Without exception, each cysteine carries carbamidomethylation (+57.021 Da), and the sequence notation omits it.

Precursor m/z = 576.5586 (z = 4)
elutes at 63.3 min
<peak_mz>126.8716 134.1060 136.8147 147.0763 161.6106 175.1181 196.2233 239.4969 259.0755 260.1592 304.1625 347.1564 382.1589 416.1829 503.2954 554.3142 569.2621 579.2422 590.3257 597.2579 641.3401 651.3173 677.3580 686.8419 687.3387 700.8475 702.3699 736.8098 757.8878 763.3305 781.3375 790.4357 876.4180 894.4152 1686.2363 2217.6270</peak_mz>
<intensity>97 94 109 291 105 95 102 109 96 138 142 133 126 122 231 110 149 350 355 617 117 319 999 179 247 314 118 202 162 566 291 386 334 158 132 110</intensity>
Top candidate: VDKGSAEEEKIDVILSSSQIR
P(correct): 0.90
Runners-up: none found
PTMs: none
Monoisotopic mass: 2302.2016 Da
Precursor error: +1.6 ppm
Backbone bonds with an ion: 8 of 20
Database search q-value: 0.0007
Neutral mass: 2302.205 Da
Fragment ions: {"175.1181": "y_1", "503.2954": "y_4", "590.3257": "y_5", "651.3173": "b_12^2", "677.3580": "y_6", "687.3387": "b_7", "700.8475": "b_13^2", "790.4357": "y_7"}

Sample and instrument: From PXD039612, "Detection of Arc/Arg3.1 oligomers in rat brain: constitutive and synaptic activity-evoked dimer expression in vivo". Sample species: Rattus norvegicus. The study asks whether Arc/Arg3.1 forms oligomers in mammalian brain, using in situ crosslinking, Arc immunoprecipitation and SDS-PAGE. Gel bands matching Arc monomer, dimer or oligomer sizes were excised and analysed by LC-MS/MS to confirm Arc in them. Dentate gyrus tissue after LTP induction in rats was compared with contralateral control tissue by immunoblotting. Protease for the digest: trypsin. Note that the data were acquired on Orbitrap Exploris 480 with HCD fragmentation.